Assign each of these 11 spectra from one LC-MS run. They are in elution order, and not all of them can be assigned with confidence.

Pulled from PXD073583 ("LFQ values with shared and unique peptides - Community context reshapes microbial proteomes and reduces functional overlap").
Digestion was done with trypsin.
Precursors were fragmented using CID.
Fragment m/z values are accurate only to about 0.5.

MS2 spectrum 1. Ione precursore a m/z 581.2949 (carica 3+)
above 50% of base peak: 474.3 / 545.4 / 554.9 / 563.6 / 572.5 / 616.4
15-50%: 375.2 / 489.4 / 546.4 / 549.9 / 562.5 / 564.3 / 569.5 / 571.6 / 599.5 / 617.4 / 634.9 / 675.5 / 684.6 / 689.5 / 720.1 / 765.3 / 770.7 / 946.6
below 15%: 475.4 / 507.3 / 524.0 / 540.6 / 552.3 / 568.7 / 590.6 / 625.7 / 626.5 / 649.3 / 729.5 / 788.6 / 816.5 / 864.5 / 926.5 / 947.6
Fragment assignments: y3 at 375.2, y4 at 474.3, y5 at 545.4, y6 at 616.4, y7 at 729.5, y8 at 816.5, b9 at 926.5, b10(2+) at 507.3, b11(2+) at 563.6, b12(2+) at 599.5, b13(2+) at 634.9, b14(2+) at 684.6, b15(2+) at 720.1, b12-H2O(2+) at 590.6, b14-H2O(2+) at 675.5, y4 isotope at 475.4, y5 isotope at 546.4, y6 isotope at 617.4
Best candidate: VKN[Deamidated]GPNEGESLAAVAER
Posterior probability: 75%
Also possible: VKNGPN[Deamidated]EGESLAAVAER (10%)
Localization is not certain.

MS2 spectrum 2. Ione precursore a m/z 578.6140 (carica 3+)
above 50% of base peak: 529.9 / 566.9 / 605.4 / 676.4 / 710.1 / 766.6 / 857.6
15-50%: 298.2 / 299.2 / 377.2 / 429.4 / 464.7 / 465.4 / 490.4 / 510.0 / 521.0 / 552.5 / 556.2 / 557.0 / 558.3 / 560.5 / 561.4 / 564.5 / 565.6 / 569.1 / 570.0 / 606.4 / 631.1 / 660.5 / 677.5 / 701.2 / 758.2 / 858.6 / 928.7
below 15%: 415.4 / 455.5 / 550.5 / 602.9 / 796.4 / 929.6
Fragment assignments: y3 at 377.2, y4 at 490.4, y5 at 605.4, y6 at 676.4, y9(2+) at 510.0, y11(2+) at 602.9, y12(2+) at 660.5, y13(2+) at 710.1, y14(2+) at 766.6, b4 at 415.4, b10(2+) at 529.9, b11(2+) at 565.6, b3-H2O at 298.2, y5 isotope at 606.4, y6 isotope at 677.5
Best candidate: TTIVDGEGNK[Carbamyl]ADIDSR
Posterior probability: 65%

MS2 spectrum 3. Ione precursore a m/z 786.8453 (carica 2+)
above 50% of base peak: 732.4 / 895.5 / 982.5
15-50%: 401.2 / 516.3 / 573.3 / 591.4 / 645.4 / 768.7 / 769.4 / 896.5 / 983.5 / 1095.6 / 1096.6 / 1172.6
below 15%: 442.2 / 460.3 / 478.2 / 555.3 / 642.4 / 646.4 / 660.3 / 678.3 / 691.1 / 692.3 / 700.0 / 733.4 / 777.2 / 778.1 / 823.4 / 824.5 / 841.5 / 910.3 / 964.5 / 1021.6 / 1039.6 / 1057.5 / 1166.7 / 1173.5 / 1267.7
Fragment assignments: y3 at 401.2, y4 at 516.3, y5 at 645.4, y6 at 732.4, y7 at 895.5, y8 at 982.5, y9 at 1095.6, y10 at 1166.7, y11 at 1267.7, y12(2+) at 700.0, b5 at 478.2, b6 at 591.4, b7 at 678.3, b8 at 841.5, b10 at 1057.5, b11 at 1172.6, y8-H2O at 964.5, b5-H2O at 460.3, b6-H2O at 573.3, b7-H2O at 660.3, b8-H2O at 823.4, b10-H2O at 1039.6, precursor-H2O(2+) at 778.1, y5 isotope at 646.4, y6 isotope at 733.4, b8-H2O isotope at 824.5, y7 isotope at 896.5, y8 isotope at 983.5, y9 isotope at 1096.6, b11 isotope at 1173.5
Best candidate: SSMTALSYSEDPER
Posterior probability: 99%

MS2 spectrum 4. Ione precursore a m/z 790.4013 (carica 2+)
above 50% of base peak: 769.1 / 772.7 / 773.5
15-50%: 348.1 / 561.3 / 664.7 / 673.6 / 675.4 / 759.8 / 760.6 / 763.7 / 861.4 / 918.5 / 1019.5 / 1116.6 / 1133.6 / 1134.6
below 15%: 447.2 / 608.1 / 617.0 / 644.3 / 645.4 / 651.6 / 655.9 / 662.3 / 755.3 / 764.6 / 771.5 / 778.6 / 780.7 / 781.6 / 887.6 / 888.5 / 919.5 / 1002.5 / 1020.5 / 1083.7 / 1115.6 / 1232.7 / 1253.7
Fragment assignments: y6 at 675.4, y7 at 861.4, y8 at 918.5, y9 at 1019.5, y10 at 1133.6, y11 at 1232.7, y11(2+) at 617.0, y12(2+) at 673.6, b3 at 348.1, b4 at 447.2, b6 at 662.3, y10-NH3 at 1116.6, b6-H2O at 644.3, b8-NH3 at 888.5, y5 or b5 at 561.3, b9-NH3 or y9-NH3 at 1002.5, precursor-H2O(2+) at 781.6, y8 isotope at 919.5, y9 isotope at 1020.5, y10 isotope at 1134.6
Best candidate: AYLVNTGWNGTGK[Carbamyl]R
Posterior probability: 75%

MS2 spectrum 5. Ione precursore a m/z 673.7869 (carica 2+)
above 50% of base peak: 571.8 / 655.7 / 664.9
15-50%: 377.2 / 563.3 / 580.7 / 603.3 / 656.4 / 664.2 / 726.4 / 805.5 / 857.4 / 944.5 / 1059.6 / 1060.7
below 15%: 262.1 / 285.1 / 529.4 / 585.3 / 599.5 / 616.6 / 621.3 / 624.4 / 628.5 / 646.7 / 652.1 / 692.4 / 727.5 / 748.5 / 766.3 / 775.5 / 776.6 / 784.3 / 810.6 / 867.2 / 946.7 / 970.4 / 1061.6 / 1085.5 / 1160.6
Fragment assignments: y2 at 262.1, y3 at 377.2, y4 at 563.3, y5 at 726.4, y6 at 857.4, y7 at 944.5, y8 at 1059.6, y9 at 1160.6, y10(2+) at 624.4, b6 at 621.3, b7 at 784.3, b8 at 970.4, b9 at 1085.5, y9-H2O(2+) at 571.8, b6-H2O at 603.3, b7-H2O at 766.3, precursor-H2O(2+) at 664.9, y5 isotope at 727.5
Best candidate: VSTDSMYWN[Deamidated]SR
Posterior probability: 99%

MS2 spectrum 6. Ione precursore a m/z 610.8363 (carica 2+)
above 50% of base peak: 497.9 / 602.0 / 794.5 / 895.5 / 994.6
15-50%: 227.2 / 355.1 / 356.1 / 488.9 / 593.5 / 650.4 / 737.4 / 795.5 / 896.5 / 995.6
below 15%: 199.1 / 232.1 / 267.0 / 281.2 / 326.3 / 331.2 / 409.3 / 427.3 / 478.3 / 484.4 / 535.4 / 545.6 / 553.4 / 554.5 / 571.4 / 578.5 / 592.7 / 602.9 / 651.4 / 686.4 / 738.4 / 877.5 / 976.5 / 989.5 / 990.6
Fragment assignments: y2 at 232.1, y3 at 331.2, y4 at 478.3, y5 at 535.4, y6 at 650.4, y7 at 737.4, y8 at 794.5, y9 at 895.5, y10 at 994.6, y10(2+) at 497.9, y11(2+) at 554.5, b2 at 227.2, b3 at 326.3, b4 at 427.3, b5 at 484.4, b6 at 571.4, b7 at 686.4, b10 at 989.5, y9-H2O at 877.5, y10-H2O at 976.5, y10-H2O(2+) at 488.9, b4-H2O at 409.3, b6-H2O at 553.4, a2 at 199.1, precursor-H2O(2+) at 602.0, y6 isotope at 651.4, y7 isotope at 738.4, y8 isotope at 795.5, y9 isotope at 896.5, b10 isotope at 990.6, y10 isotope at 995.6
Best candidate: ILVTGSN[Deamidated]GFVGR
Posterior probability: 99%

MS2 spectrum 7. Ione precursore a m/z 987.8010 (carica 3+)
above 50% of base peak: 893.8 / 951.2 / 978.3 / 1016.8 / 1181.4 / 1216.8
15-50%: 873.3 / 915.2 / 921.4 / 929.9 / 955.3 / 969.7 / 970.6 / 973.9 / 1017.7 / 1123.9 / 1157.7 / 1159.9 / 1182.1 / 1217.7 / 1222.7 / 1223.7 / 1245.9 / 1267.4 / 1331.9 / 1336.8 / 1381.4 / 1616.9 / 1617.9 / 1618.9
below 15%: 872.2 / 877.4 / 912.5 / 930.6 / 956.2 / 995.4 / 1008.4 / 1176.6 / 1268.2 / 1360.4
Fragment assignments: y10 at 1157.7, y16(2+) at 893.8, y18(2+) at 1016.8, y20(2+) at 1123.9, y21(2+) at 1181.4, y22(2+) at 1216.8, y23(2+) at 1267.4, y24(2+) at 1331.9, y25(2+) at 1381.4, y25(3+) at 921.4, b9 at 930.6, b11 at 1176.6, b13 at 1360.4, y17(2+) or b18(2+) at 951.2
Best candidate: TVVETADDVMDPSEDISPEDAAK[Carbamyl]IDKK
Posterior probability: 20%
Also possible: TVVETADDVMDPSEDISPEDAAKIDK[Carbamyl]K (15%)
Localization is not certain.

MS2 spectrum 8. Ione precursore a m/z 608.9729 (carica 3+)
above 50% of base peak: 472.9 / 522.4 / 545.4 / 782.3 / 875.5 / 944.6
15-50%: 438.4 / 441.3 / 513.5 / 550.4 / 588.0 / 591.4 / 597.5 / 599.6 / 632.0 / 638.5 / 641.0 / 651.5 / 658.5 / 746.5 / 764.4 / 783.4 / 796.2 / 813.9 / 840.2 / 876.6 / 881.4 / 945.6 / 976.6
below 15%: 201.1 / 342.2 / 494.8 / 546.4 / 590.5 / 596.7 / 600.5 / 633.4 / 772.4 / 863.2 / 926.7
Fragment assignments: y5 at 545.4, y6 at 658.5, y7 at 772.4, y9 at 944.6, y9(2+) at 472.9, y10(2+) at 522.4, y11(2+) at 588.0, y12(2+) at 638.5, y14(2+) at 746.5, y15(2+) at 796.2, b5 at 550.4, b6 at 651.5, b7 at 782.3, b8 at 881.4, b8(2+) at 441.3, b12(2+) at 641.0, b16(2+) at 840.2, y10-H2O(2+) at 513.5, b6-H2O at 633.4, b7-H2O at 764.4, b12-H2O(2+) at 632.0, y5 isotope at 546.4, b7 isotope at 783.4, y9 isotope at 945.6
Best candidate: YAVSETMVN[Deamidated]GNLGEIVK
Posterior probability: 95%

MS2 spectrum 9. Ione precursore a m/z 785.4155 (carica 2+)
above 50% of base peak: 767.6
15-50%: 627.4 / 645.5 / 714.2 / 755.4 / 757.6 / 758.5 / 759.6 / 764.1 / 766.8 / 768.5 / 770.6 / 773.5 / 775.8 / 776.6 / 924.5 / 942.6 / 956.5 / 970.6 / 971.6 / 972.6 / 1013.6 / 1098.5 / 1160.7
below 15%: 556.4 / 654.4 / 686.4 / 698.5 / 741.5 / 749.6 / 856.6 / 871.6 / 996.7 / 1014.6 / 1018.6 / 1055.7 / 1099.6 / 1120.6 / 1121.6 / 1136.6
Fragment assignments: y7 at 758.5, y8 at 871.6, y9 at 942.6, y10 at 1013.6, y11 at 1160.7, y13(2+) at 714.2, y14(2+) at 749.6, b5 at 556.4, b6 at 627.4, b7 at 698.5, b9 at 924.5, y6 or y12(2+) at 645.5, y7 isotope at 759.6, y10 isotope at 1014.6
Best candidate: AAHEFAALLQEGALK picked at isotope +1
Posterior probability: 90%

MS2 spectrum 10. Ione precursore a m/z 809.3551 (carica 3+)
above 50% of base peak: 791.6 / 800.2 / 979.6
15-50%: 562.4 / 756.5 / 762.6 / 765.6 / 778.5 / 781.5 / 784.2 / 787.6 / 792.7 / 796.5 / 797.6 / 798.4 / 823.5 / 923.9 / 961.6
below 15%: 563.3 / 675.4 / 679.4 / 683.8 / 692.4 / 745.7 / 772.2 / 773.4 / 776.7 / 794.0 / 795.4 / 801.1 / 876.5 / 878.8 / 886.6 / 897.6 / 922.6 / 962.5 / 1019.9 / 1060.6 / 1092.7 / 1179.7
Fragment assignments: y5 at 562.4, y6 at 675.4, y7 at 762.6, y13(2+) at 683.8, y14(2+) at 765.6, y16(2+) at 886.6, b8 at 784.2, b9 at 897.6, b10 at 1060.6, b17(2+) at 876.5, b19(2+) at 961.6, y5 isotope at 563.3
Best candidate: GPNDN[Deamidated]GVEIYDGPDGYSIGMAQR
Posterior probability: 75%
Also possible: GPN[Deamidated]DNGVEIYDGPDGYSIGMAQR (15%)
Localization is not certain.

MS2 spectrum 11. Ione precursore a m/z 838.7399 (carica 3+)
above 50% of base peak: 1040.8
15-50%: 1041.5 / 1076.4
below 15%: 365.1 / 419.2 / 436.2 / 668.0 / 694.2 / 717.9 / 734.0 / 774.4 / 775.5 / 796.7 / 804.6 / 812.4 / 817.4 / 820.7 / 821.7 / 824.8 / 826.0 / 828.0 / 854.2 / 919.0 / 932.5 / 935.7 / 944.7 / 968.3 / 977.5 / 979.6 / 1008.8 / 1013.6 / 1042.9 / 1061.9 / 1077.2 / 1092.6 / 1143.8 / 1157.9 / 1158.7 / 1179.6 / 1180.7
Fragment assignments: y9 at 977.5, b12(2+) at 668.0, b18(2+) at 968.3
Best candidate: EAQILEGHLVMISDPAMVGEMDK picked at isotope +1
Posterior probability: 60%
Also possible: EAQ[Deamidated]ILEGHLVMISDPAMVGEMDK (5%)
Deamidation and a 13C precursor both add about 1 Da.